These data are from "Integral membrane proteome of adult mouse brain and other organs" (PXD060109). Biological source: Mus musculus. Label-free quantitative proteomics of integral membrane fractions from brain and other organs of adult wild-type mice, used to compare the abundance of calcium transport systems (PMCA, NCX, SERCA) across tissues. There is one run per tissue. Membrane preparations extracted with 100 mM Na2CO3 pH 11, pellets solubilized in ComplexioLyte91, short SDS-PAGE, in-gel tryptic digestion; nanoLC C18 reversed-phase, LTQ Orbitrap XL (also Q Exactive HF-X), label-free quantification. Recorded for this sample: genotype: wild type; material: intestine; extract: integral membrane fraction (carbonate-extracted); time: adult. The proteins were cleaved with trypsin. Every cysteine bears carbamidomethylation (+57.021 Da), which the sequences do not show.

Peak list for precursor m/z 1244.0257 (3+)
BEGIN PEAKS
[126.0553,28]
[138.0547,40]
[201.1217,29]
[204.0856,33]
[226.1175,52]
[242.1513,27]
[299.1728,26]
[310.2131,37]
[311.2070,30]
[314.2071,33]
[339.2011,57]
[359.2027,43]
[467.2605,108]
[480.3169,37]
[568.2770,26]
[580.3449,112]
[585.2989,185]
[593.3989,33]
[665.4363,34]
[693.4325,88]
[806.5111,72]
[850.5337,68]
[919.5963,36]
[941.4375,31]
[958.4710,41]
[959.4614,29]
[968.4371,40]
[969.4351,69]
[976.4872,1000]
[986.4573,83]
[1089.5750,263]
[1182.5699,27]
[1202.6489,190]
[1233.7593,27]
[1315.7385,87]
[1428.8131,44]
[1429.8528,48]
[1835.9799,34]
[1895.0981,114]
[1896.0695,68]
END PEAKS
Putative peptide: SLLANEDGWPVLLGLTGVPAGLQLLLLPFFPESPR
Est. probability: 90%
Formula: C177H277N41O47 | Calculated mass: 3729.0546 Da | Intensity explained: 82% | Cleavages seen: 12 of 34 | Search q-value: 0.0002 | From protein: Solute carrier family 2, facilitated glucose transporter member 5 (Slc2a5, Q9WV38) | Species: Mus musculus | Neutral mass: 3729.055 Da | Residues whose order the peaks leave open: S1-L2, A4-W9, P10-V11, L12-V18, P19-Q23, P28-F30, P31-E32, S33-R35
Peaks accounted for: y3 (359.2027), y5 (585.2989), y8 (976.4872), y9 (1089.5750), y10 (1202.6489), y11 (1315.7385), y12 (1428.8131), y17 (1895.0981), b2 (201.1217), b3 (314.2071), b9 (986.4573), b11 (1182.5699), b18 (1835.9799), y5-17 (568.2770), y8-18 (958.4710), y8-17 (959.4614), b9-18 (968.4371), b9-17 (969.4351), int. PAG (226.1175), int. LQ (242.1513), int. LAN (299.1728), int. PVL (310.2131), int. PAGL (339.2011), int. PAGLQ (467.2605), int. PVLLG (480.3169), int. PAGLQL (580.3449), int. PVLLGL (593.3989)